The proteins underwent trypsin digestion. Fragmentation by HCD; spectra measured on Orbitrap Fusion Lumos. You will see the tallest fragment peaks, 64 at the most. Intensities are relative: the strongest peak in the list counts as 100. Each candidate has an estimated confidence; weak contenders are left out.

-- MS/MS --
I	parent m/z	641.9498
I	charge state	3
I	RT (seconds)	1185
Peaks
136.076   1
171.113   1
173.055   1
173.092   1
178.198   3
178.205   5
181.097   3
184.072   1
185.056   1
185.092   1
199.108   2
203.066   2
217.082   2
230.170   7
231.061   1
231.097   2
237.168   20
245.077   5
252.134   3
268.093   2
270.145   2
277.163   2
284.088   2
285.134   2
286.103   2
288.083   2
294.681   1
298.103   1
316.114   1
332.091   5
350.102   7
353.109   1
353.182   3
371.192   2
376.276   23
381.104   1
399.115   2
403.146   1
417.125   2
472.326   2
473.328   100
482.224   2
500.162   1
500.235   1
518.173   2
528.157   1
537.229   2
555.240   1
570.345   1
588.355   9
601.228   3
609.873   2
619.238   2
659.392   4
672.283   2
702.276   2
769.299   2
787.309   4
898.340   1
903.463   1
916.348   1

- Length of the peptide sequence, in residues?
  It contains 16 residues.

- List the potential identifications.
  {"DSM(ox)PTATEGDDEADPK(tmt)": 0.99}

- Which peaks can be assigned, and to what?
  y1+ 376.276 | y2+ 473.328 | y2++ 237.168 | y3+ 588.355 | y3++ 294.681 | y4+ 659.392 | y6+ 903.463 | b2+ 203.066 | b3+ 350.102 | b6+ 619.238 | y3-H2O+ 570.345 | b2-H2O+ 185.056 | b3-CH4SO+ 286.103 | b3-H2O+ 332.091 | b6-CH4SO+ 555.240 | b6-H2O+ 601.228 | b7-H2O+ 702.276 | internal-PT-CO 171.113 | internal-GD 173.055 | internal-TA 173.092 | internal-PT-H2O 181.097 | internal-PT 199.108 | internal-DE-CO 217.082 | internal-DD 231.061 | internal-TE 231.097 | internal-DE 245.077 | internal-PTA-H2O 252.134 | internal-PTA 270.145 | internal-GDD 288.083 | internal-DEA-H2O 298.103 | internal-DEA 316.114 | internal-PTAT 371.192 | internal-TEGD 403.146 | internal-EGDD 417.125 | internal-PTATE 500.235 | whole tag 230.170

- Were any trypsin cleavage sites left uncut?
  Zero missed sites.